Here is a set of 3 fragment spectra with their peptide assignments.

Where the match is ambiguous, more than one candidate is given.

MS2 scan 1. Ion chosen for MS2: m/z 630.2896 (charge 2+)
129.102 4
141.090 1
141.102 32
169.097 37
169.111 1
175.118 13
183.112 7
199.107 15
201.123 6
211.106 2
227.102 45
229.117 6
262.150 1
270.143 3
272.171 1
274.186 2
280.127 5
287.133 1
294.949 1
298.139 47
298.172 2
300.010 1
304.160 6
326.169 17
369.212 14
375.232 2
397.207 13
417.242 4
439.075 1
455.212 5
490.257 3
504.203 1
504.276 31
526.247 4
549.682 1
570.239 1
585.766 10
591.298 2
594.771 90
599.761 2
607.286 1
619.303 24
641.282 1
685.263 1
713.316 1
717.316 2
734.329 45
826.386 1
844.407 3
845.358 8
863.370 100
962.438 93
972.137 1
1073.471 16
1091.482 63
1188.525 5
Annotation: y1+ (175.118); y2+ (304.160); y3+ (417.242); y4+ (504.276); y5+ (619.303); y6+ (734.329); y7+ (863.370); y8+ (962.438); y9+ (1091.482); y10+ (1188.525); y10++ (594.771); b2+ (169.097); b3+ (298.139); b4+ (397.207); b5+ (526.247); b6+ (641.282); y2-NH3+ (287.133); y7-H2O+ (845.358); y9-H2O+ (1073.471); y10-H2O++ (585.766); b3-H2O+ (280.127); a2+ (141.102); a3+ (270.143); a4+ (369.212); int SL-H2O (183.112); int PE-CO (199.107); int SL (201.123); int EV-H2O (211.106); int PE (227.102); int EV (229.117); int PEV (326.169); int PEVE (455.212); int PEVED (570.239); int PEVEDD (685.263)
Candidate: APEVEDDSLER, probability 99%
Chemical formula: C51H82N14O23
Monoisotopic mass: 1258.5677 Da
Precursor error: -2.4 ppm

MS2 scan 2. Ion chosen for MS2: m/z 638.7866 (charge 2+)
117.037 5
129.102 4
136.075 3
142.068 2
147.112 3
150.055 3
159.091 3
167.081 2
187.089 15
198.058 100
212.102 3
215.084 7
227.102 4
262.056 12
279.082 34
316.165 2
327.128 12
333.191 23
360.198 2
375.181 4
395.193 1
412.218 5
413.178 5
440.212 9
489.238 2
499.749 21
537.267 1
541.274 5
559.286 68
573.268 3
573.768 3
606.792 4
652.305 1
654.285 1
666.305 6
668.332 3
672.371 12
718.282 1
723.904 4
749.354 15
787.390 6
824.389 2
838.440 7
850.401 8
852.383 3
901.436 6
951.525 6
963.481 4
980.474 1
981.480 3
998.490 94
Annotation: y1+ (147.112); y2+ (333.191); y4+ (559.286); y5+ (672.371); y6+ (787.390); y7+ (901.436); y8+ (998.490); y8++ (499.749); y9++ (573.268); b2+ (279.082); b6+ (718.282); y1-H2O+ (129.102); y2-NH3+ (316.165); y4-H2O+ (541.274); y8-H2O+ (980.474); b2-CH4SO+ (215.084); b6-CH4SO+ (654.285); parent-CH4SO++ (606.792); int PN (212.102); int PE (227.102); int PND (327.128); int PEW (413.178); int PNDI (440.212); int PNDIP (537.267); int PNDIPE (666.305); Imm-W (159.091); y9++ isotope (573.768)
Candidate: MM(ox)PNDIPEWK, probability 95%
Chemical formula: C56H85N13O17S2
Monoisotopic mass: 1275.5628 Da
Precursor error: -3.2 ppm

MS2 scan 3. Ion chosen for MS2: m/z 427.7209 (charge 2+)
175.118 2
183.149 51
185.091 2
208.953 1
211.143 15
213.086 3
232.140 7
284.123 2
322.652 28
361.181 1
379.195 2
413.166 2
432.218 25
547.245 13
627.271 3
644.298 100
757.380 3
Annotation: y1+ (175.118); y2+ (232.140); y3+ (361.181); y4+ (432.218); y5+ (547.245); y6+ (644.298); y6++ (322.652); y7+ (757.380); y7++ (379.195); b2+ (211.143); y6-NH3+ (627.271); a2+ (183.149); int PD-CO (185.091); int PD (213.086); int PDA (284.123); int PDAE (413.166)
Candidate: PLPDAEGR, probability 99%
Chemical formula: C36H59N11O13
Monoisotopic mass: 853.4294 Da
Precursor error: -2.5 ppm

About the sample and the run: This one is from Homo sapiens. How were the ions fragmented? By HCD.